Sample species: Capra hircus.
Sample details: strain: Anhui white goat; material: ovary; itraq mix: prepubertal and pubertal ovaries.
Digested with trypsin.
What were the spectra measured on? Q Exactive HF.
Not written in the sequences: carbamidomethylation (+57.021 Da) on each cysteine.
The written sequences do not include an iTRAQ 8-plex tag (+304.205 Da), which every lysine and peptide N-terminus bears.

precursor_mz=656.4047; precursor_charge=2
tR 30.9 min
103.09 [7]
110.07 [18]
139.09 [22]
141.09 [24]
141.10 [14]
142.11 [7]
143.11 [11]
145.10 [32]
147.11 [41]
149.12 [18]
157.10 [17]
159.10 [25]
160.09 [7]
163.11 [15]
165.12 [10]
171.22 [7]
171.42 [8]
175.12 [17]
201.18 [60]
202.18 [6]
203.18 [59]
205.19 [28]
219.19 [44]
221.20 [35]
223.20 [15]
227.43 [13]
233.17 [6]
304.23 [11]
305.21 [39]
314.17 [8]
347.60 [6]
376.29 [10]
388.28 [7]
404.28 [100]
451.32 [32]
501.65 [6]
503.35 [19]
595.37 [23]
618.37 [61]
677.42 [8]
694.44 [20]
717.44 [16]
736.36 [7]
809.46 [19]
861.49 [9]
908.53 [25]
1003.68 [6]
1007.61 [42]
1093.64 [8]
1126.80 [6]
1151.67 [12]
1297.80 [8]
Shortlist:
  VVDVGSK | 0.98
Modifications: only the fixed ones
Chemical formula: C44[13C]14H102N14[15N]2O17
Monoisotopic mass: 1310.8019 Da
Precursor mass error: -5.4 ppm
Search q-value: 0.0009
Protein match: Pyruvate kinase (PKM, A0A452ET82)
Protein positions: 167-173
Order not shown by the fragments: G5-S6
Peak identities: 451.32 -> y1, 595.37 -> y3, 694.44 -> y4, 809.46 -> y5, 908.53 -> y6, 404.28 -> b1, 503.35 -> b2, 618.37 -> b3, 717.44 -> b4, 861.49 -> b6, 376.29 -> a1, 305.21 -> intact tag